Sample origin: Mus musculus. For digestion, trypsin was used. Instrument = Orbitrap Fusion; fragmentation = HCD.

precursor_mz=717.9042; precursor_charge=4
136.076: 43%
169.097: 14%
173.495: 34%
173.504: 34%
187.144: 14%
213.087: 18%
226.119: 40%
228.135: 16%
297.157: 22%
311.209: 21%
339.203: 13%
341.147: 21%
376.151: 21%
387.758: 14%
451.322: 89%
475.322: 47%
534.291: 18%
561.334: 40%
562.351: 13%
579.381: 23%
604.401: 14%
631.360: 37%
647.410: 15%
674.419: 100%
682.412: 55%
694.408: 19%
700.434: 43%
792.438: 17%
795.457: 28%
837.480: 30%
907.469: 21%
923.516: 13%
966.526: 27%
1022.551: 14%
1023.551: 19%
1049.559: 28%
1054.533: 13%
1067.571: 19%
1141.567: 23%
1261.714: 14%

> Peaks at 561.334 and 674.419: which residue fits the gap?
Measured gap 113.085 versus residue mass 113.084: a match to leucine or isoleucine (L/I).

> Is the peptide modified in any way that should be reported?
Yes. Modification list: a TMTpro tag on the N-terminus and a TMTpro tag on K21.

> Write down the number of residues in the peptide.
Residues: 21.

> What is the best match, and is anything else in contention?
[+304.2071]-AQGLYETINVTIPAGIQTDQK[+304.2071] 99%

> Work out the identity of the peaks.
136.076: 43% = imm(Y)
169.097: 14% = internal-PA
173.495: 34% = ?
173.504: 34% = ?
187.144: 14% = ?
213.087: 18% = ?
226.119: 40% = internal-PAG
228.135: 16% = internal-IN
297.157: 22% = ?
311.209: 21% = ?
339.203: 13% = internal-IPAG
341.147: 21% = ?
376.151: 21% = ?
387.758: 14% = ?
451.322: 89% = y1
475.322: 47% = ?
534.291: 18% = ?
561.334: 40% = b3
562.351: 13% = y2-17
579.381: 23% = y2
604.401: 14% = ?
631.360: 37% = y9(2+)
647.410: 15% = ?
674.419: 100% = b4
682.412: 55% = ?
694.408: 19% = y3
700.434: 43% = ?
792.438: 17% = ?
795.457: 28% = y4
837.480: 30% = b5
907.469: 21% = ?
923.516: 13% = y5
966.526: 27% = b6
1022.551: 14% = ?
1023.551: 19% = ?
1049.559: 28% = b7-18
1054.533: 13% = ?
1067.571: 19% = b7
1141.567: 23% = ?
1261.714: 14% = y9

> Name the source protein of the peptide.
DnaJ homolog subfamily A member 3, mitochondrial (Dnaja3, Q99M87), residues 365 to 385.

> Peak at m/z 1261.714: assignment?
m/z 1261.714 is labelled y9, which refers to the last 9 residues (PAGIQTDQK), charge 1+.